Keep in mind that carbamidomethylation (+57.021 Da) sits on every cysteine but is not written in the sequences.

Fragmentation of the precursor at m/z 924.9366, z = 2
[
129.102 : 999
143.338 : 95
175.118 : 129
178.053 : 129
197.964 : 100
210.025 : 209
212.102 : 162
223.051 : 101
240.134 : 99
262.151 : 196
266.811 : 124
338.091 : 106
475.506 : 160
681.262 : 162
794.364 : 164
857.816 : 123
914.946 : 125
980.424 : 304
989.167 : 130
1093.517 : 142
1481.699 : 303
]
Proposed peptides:
#1 (pyro)-QQKPQYLWIGCSDSR 90%
Modified residues: cyclisation to pyroglutamate on the N-terminus; Species: Leishmania tarentolae; Precursor neutral mass: 1847.859 Da; Order not fixed by the main ion series: Q1-K3, P4-Y6, W8-I9, G10-D13
Peak annotations: y1 at 175.118 | y2 at 262.151 | y6 at 681.262 | y8 at 980.424 | y9 at 1093.517 | y12 at 1481.699 | b13^2 at 794.364 | a2 at 212.102

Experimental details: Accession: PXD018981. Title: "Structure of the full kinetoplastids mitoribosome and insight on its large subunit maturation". Species in the dataset: Leishmania tarentolae and Trypanosoma cruzi cruzi. Proteolysis was carried out with trypsin. Spectra were acquired by HCD fragmentation; the instrument was Q Exactive.